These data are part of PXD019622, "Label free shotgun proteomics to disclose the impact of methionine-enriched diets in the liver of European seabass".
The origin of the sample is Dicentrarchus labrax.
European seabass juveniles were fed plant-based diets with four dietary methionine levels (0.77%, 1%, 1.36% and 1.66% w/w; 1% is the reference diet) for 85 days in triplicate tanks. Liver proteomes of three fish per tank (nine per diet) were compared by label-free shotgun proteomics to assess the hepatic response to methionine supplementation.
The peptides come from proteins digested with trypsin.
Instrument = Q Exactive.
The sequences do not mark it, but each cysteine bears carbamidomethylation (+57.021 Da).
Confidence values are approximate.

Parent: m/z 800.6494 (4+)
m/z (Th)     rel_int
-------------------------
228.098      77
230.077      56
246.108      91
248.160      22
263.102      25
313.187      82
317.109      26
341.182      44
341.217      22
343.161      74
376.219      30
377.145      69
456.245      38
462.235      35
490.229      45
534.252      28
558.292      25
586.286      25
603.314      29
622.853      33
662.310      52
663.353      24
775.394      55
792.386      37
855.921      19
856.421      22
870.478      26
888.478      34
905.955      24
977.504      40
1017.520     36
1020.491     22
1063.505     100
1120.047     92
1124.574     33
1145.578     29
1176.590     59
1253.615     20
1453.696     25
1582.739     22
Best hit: SGTIFDNLLISNDVKEAEEFGKETWGATK
Probability correct: 99%
Molecular formula: C142H219N35O49
Theoretical neutral mass: 3198.5721 Da
Cleavages seen: 13 of 28
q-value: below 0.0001
Assignments: 228.098 [b(3)-H2O] | 230.077 [DN internal] | 246.108 [b(3)] | 248.160 [y(2)] | 263.102 [FD internal] | 317.109 [SND internal] | 341.182 [b(4)-H2O] | 341.217 [NLL internal] | 343.161 [DNL internal] | 376.219 [y(4)] | 377.145 [FDN internal] | 456.245 [DNLL internal] | 462.235 [EFGK internal] | 490.229 [IFDN internal] | 792.386 [y(7)] | 855.921 [y(15)++] | 856.421 [y(15)++ M+1] | 977.504 [y(9)] | 1063.505 [y(19)++] | 1120.047 [y(20)++] | 1124.574 [y(10)] | 1176.590 [y(21)++] | 1253.615 [y(11)] | 1453.696 [y(13)] | 1582.739 [y(14)]